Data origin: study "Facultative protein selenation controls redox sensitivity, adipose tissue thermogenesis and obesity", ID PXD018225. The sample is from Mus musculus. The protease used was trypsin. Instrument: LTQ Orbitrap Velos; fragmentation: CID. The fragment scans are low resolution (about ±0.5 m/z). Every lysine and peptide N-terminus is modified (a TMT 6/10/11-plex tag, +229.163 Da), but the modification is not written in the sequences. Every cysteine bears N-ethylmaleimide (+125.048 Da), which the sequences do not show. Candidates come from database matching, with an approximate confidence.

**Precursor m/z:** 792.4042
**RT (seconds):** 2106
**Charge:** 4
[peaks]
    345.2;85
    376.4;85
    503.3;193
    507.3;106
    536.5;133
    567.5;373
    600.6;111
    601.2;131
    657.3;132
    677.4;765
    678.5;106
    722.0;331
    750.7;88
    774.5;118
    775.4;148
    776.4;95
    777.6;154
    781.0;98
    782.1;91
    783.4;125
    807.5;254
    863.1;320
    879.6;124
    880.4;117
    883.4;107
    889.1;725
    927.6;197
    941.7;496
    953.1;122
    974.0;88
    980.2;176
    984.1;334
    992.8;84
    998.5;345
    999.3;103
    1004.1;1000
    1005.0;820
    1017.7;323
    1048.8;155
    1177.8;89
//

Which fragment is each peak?
  345.2 b1
  503.3 y5
  536.5 b7²⁺
  567.5 y8²⁺
  657.3 b4 or b9²⁺
  722.0 b10²⁺
  750.7 b11²⁺
  777.6 y11²⁺
  807.5 b12²⁺
  863.1 y13²⁺
  889.1 b13²⁺ or b18³⁺
  927.6 y14²⁺
  941.7 y22³⁺
  953.1 b14²⁺
  984.1 y15²⁺
  998.5 b22³⁺
  1017.7 b15²⁺
  1048.8 y16²⁺
  1177.8 y18²⁺

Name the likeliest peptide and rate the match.
DALQREEELEGNYQESWKPSGSR
Posterior probability: 0.99